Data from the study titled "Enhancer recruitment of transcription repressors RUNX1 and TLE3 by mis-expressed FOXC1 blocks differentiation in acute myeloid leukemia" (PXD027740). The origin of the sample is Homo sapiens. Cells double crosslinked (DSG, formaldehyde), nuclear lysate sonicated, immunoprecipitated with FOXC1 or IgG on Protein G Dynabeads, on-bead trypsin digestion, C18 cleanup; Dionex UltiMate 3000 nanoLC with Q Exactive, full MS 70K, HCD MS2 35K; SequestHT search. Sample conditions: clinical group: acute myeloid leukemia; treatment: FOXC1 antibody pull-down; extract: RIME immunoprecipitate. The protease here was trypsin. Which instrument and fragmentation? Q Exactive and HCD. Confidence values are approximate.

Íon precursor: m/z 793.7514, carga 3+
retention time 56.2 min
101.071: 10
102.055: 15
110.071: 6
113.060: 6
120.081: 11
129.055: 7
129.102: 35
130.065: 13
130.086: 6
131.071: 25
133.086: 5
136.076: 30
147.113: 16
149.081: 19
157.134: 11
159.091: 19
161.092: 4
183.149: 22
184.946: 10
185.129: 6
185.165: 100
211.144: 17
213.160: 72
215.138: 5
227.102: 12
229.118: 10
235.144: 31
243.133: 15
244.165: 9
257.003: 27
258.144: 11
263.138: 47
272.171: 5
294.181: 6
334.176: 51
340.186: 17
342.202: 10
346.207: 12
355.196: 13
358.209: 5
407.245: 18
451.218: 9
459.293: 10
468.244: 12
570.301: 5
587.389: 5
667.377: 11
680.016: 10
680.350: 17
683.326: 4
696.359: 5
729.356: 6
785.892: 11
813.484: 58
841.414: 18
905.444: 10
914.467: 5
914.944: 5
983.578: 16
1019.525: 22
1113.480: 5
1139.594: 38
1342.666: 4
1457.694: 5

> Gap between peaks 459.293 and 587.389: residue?
The distance between the peaks is 128.096, which fits the residue mass of lysine (K), 128.095.

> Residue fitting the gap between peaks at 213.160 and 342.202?
The distance between the peaks is 129.042, which fits the residue mass of glutamate (E), 129.043.

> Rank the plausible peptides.
IVEPLEQLDDEDGLPEKLAQK (near certain)

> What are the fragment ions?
[(101.07, "imm(Q)"), (102.06, "imm(E)"), (129.10, "y1-H2O"), (130.09, "y1-NH3"), (147.11, "y1"), (185.17, "a2"), (213.16, "b2"), (258.14, "y2-NH3"), (340.19, "internal-EPL"), (342.20, "b3"), (346.21, "y3"), (355.20, "internal-PEK"), (407.25, "y7 2+"), (459.29, "y4"), (468.24, "internal-PLEQ"), (587.39, "y5"), (667.38, "internal-PEKLAQ"), (680.02, "y18 3+"), (680.35, "y18 3+ 13C"), (696.36, "internal-PLEQLD"), (729.36, "y13 2+"), (785.89, "y14 2+"), (813.48, "y7"), (841.41, "y15-NH3 2+"), (905.44, "y16-H2O 2+"), (914.47, "y16 2+"), (983.58, "y9"), (1019.53, "y18 2+"), (1342.67, "y12"), (1457.69, "y13")]